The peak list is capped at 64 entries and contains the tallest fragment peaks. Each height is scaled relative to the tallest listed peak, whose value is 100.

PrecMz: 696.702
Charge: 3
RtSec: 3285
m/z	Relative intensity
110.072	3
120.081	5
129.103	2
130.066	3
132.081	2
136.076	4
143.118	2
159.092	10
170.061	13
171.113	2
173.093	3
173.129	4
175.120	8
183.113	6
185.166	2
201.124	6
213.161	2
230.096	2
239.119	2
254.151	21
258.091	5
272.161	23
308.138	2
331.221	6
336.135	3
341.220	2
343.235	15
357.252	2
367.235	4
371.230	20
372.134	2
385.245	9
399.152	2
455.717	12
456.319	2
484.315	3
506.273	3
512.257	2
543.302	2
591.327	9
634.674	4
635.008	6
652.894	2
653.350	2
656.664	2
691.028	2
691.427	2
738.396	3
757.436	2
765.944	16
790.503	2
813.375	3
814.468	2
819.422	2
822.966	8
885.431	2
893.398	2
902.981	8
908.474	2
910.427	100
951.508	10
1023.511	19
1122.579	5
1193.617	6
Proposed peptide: WPC[Carbamidomethyl]NPELTLIAHLPDRR (99%)
Mods: carbamidomethylation on C3
Calculated monoisotopic mass: 2087.0735 Da
Bond coverage: 8 of 16
Observed mass: 2087.084 Da
Peptide ends: one end was not made by the enzyme
Order not shown by the fragments: P5-E6, L7-L13, P14-D15
Assignments: 765.944 -> y13++ | 159.092 -> imm. W | 951.508 -> y16++ | 902.981 -> y15++ | 175.120 -> y1+ | 822.966 -> y14++ | 331.221 -> y2+ | 635.008 -> y16+++ isotope | 634.674 -> y16+++ | 110.072 -> imm. H | 757.436 -> y13-NH3++ | 652.894 -> y11++ | 543.302 -> y4+ | 691.028 -> prec-NH3+++

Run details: The origin of the sample is Homo sapiens. The digestion used trypsin. Instrument = Q Exactive; fragmentation = HCD.